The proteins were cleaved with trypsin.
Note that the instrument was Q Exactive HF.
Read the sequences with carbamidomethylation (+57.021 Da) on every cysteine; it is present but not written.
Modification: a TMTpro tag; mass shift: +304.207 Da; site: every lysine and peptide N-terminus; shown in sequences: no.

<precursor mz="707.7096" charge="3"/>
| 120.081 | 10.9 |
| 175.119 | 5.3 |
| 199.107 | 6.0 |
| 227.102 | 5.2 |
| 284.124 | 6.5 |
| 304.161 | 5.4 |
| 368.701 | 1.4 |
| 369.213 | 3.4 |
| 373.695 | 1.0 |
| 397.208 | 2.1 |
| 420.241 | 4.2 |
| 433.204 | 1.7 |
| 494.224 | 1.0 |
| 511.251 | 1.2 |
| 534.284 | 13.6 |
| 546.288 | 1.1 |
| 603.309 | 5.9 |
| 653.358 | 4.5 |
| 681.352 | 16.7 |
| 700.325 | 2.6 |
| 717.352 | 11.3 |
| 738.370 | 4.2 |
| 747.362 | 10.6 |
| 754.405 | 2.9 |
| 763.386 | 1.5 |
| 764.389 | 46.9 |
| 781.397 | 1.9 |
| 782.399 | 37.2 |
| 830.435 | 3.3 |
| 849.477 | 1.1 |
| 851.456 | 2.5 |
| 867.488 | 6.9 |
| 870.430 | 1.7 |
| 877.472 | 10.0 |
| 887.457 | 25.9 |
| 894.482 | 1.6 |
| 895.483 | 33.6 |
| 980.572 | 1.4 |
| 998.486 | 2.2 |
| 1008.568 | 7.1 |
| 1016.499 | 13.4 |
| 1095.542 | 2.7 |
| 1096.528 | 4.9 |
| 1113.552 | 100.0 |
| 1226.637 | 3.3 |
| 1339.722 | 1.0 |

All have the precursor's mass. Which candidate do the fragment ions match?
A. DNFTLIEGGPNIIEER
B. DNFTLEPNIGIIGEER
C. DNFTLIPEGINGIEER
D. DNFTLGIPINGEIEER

C
Matched b and y fragment ions: 14 for A, 12 for B, 18 for C and 12 for D.

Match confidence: firm
Fragment annotation: 120.08 [Imm-F] | 175.12 [y1] | 199.11 [PE-CO internal] | 227.10 [PE internal] | 284.12 [PEG internal] | 304.16 [y2] | 397.21 [IPEG internal] | 420.24 [b1] | 433.20 [y3] | 511.25 [PEGIN internal] | 534.28 [b2] | 546.29 [y4] | 603.31 [y5] | 653.36 [a3] | 681.35 [b3] | 700.33 [y6-NH3] | 717.35 [y6] | 754.41 [a4] | 764.39 [b4-H2O] | 782.40 [b4] | 830.44 [y7] | 867.49 [a5] | 870.43 [y8-NH3] | 877.47 [b5-H2O] | 887.46 [y8] | 895.48 [b5] | 980.57 [a6] | 998.49 [y9-H2O] | 1008.57 [b6] | 1016.50 [y9] | 1095.54 [y10-H2O] | 1096.53 [y10-NH3] | 1113.55 [y10] | 1226.64 [y11] | 1339.72 [y12]